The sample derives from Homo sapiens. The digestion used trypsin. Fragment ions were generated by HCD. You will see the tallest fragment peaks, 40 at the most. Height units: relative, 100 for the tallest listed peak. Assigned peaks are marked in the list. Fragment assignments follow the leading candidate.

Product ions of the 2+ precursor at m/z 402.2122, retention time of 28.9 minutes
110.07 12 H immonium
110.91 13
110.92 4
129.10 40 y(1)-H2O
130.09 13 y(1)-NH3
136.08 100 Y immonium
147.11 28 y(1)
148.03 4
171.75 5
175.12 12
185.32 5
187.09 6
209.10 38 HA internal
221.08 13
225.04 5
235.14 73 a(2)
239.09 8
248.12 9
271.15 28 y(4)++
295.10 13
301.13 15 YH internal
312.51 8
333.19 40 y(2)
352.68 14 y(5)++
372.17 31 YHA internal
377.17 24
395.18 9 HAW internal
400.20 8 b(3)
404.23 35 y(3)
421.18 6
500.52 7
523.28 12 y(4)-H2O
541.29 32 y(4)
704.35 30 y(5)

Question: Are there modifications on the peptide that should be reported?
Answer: The answer is no.

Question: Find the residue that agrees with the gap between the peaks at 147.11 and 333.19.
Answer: Taking the difference yields 186.08, in agreement with tryptophan (W), residue mass 186.08.

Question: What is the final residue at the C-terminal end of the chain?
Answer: Lysine (K)

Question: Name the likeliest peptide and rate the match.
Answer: VYHAWK
ID confidence: 99%